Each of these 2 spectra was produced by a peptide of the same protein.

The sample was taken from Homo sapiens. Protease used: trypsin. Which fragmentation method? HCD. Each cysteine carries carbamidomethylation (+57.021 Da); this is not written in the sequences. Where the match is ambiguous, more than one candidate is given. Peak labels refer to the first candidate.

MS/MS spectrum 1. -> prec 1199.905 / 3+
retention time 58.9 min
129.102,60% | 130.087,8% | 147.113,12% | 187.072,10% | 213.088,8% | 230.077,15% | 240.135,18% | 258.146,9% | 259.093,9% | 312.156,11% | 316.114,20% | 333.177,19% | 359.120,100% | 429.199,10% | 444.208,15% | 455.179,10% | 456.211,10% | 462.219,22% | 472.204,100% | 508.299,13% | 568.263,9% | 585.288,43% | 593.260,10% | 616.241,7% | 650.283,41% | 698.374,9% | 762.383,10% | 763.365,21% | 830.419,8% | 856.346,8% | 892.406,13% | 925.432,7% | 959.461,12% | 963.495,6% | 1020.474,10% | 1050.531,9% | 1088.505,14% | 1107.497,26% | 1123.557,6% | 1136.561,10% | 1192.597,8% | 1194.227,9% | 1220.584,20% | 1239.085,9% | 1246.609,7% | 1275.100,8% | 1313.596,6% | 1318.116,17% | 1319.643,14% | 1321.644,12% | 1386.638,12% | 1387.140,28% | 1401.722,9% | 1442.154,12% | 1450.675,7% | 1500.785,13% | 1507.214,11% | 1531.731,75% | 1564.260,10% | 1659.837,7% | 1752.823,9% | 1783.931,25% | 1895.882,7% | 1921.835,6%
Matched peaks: 129.102 -> y1-18, 130.087 -> y1-17, 147.113 -> y1, 187.072 -> internal DA, 213.088 -> internal PD, 230.077 -> b2, 258.146 -> y2-18, 259.093 -> internal EE, 312.156 -> internal PDV, 316.114 -> internal EGE, 333.177 -> y3, 359.120 -> b3, 444.208 -> y4-18, 462.219 -> y4, 472.204 -> b4, 585.288 -> b5, 593.260 -> y5, 650.283 -> y6, 698.374 -> b6, 763.365 -> y7, 830.419 -> y15^2+, 892.406 -> y8, 963.495 -> b8, 1020.474 -> y9, 1050.531 -> b9, 1088.505 -> y21^2+, 1107.497 -> y10, 1192.597 -> b11, 1194.227 -> p-17^3+, 1220.584 -> y11, 1239.085 -> y24^2+, 1318.116 -> y26^2+, 1319.643 -> y12, 1321.644 -> b12, 1386.638 -> y27^2+, 1387.140 -> y27^2+ M+1, 1442.154 -> y28-17^2+, 1450.675 -> y28^2+, 1507.214 -> y29^2+, 1531.731 -> y14, 1659.837 -> y15, 1752.823 -> b17, 1921.835 -> b19-17
Proposed peptide: [Carbamyl]-GEEILIQHSAAETSGDAGEKPDVLSQELGMEGEK
Probability: 99%
Looks chimeric with: TPEQCPSVVSLLSESYNPHVR [z=2] - 456.211 -> b4, 508.299 -> y4, 616.241 -> b5, 1401.722 -> y12, 1500.785 -> y13, 1783.931 -> y16

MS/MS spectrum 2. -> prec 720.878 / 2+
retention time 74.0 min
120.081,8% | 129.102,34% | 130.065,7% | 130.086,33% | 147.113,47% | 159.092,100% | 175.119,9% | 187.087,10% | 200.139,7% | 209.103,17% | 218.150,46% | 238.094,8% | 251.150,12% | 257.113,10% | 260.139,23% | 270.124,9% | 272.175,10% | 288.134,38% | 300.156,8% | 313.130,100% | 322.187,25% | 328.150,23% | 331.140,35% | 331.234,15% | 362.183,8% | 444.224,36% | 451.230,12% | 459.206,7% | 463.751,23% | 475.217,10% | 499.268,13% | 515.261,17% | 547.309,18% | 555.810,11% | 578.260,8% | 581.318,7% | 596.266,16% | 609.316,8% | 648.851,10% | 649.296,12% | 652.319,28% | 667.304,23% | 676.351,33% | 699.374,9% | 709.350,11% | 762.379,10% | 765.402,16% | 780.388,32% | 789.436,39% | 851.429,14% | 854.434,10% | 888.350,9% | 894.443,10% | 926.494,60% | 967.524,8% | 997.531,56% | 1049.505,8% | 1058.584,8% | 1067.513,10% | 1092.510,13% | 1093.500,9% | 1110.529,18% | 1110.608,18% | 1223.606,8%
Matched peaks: 129.102 -> y1-18, 130.086 -> y1-17, 147.113 -> y1, 159.092 -> immonium W, 200.139 -> y2-18, 209.103 -> internal AH, 218.150 -> y2, 251.150 -> internal HI, 313.130 -> b2-18, 322.187 -> internal LAH, 331.140 -> b2, 331.234 -> y3, 444.224 -> b3, 451.230 -> internal AHIE, 459.206 -> internal IESE, 463.751 -> y8^2+, 499.268 -> y9^2+, 515.261 -> b4, 547.309 -> y5, 555.810 -> y10^2+, 648.851 -> y11^2+, 652.319 -> b5, 676.351 -> y6, 765.402 -> b6, 789.436 -> y7, 894.443 -> b7, 926.494 -> y8, 997.531 -> y9, 1092.510 -> b9-18, 1110.529 -> b9, 1110.608 -> y10, 1223.606 -> b10
Proposed peptide: [Carbamyl]-TWLAHIESELAK
Probability: 99%

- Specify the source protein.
  Nesprin-1 (SYNE1, Q8NF91).